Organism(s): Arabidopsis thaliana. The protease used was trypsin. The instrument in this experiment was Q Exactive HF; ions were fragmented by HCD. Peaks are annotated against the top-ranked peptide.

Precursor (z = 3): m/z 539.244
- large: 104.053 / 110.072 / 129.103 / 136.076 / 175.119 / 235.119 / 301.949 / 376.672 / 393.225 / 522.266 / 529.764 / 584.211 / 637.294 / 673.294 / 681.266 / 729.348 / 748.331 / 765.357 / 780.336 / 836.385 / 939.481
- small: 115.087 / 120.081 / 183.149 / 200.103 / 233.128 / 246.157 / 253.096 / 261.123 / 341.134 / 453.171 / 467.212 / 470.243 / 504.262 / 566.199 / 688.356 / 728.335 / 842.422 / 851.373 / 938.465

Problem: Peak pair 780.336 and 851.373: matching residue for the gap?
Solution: The interval measures 71.037 and matches alanine (A), residue mass 71.037.

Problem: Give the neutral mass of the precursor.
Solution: The value is 1614.710 Da, the product of (m/z − 1.00728) and 3.

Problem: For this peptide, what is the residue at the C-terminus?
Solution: Arginine, R.

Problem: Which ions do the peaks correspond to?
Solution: 175.119: y1, 246.157: y2, 393.225: y3, 522.266: y4, 637.294: y5, 765.357: y6, 836.385: y7, 584.211: b5, 681.266: b6, 341.134: b6++, 780.336: b7, 851.373: b8, 504.262: y4-H2O, 748.331: y6-NH3, 566.199: b5-H2O, 200.103: internal AQ, 453.171: internal AEHD, 104.053: immonium M, 110.072: immonium H, 120.081: immonium F

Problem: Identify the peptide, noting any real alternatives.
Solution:
1. MAEHDPVAQDEFAR 0.99

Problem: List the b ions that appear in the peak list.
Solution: b5, b6, b7 and b8.

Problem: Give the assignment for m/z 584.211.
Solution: The ion at m/z 584.211 is b5, corresponding to the first 5 residues (MAEHD), charge 1+.

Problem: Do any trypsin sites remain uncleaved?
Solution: Zero missed sites.

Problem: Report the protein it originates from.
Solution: Armadillo repeat only 4 (ARO4, Q38957), residues 267 to 280 (not unique: other genes encoding it, 3).